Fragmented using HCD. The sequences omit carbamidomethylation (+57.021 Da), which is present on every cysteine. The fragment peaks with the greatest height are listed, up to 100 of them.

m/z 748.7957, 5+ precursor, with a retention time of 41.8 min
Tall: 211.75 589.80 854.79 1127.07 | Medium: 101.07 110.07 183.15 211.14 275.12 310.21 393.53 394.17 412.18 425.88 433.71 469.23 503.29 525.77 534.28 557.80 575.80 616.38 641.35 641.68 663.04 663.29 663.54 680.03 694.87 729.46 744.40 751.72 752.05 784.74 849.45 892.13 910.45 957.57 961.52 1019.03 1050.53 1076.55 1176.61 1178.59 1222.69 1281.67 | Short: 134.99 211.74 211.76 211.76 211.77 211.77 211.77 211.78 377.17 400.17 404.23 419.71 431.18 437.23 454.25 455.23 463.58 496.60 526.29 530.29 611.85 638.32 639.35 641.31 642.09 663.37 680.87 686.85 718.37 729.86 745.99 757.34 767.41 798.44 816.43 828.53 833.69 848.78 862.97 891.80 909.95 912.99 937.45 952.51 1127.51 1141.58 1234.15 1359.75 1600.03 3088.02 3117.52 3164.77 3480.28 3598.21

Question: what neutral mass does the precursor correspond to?
Evaluating 5 × (m/z − 1.00728) gives 3738.942 Da.

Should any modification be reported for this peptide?
Yes (oxidation on M6).

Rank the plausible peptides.
#1 HHHPPM[Oxidation]IALQPLVTDDPTQVHHHQEVILVQTR [secure]

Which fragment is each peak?
m/z 101.07: immonium Q
m/z 110.07: immonium H
m/z 183.15: int. PL-CO
m/z 211.14: int. PL
m/z 275.12: b2
m/z 310.21: int. PLV
m/z 377.17: b6^2
m/z 393.53: b10^3
m/z 394.17: b3-H2O
m/z 404.23: y3
m/z 412.18: b3
m/z 425.88: b11^3
m/z 431.18: int. VTDD
m/z 433.71: b7^2
m/z 455.23: int. PPM[Oxidation]I
m/z 463.58: b12^3
m/z 469.23: b8^2
m/z 496.60: b13^3
m/z 503.29: y4
m/z 525.77: b9^2
m/z 526.29: int. PLVTD
m/z 530.29: b14^3
m/z 589.80: b10^2
m/z 611.85: y10^2
m/z 616.38: y5
m/z 638.32: b11^2
m/z 639.35: int. PPM[Oxidation]IAL
m/z 641.31: int. PLVTDD
m/z 641.35: y16^3
m/z 641.68: y16^3+i
m/z 694.87: b12^2
m/z 729.46: y6
m/z 744.40: b13^2
m/z 751.72: y19^3
m/z 752.05: y19^3+i
m/z 784.74: y20^3
m/z 798.44: y13^2
m/z 828.53: y7
m/z 854.79: y22^3
m/z 909.95: b16^2
m/z 910.45: b16^2+i
m/z 912.99: y15^2
m/z 937.45: b8
m/z 952.51: y16-H2O^2
m/z 957.57: y8
m/z 961.52: y16^2
m/z 1019.03: y17^2
m/z 1050.53: b9
m/z 1076.55: y18^2
m/z 1127.07: y19^2
m/z 1176.61: y20^2
m/z 1178.59: b10
m/z 1222.69: y10
m/z 1281.67: y22^2
m/z 1359.75: y11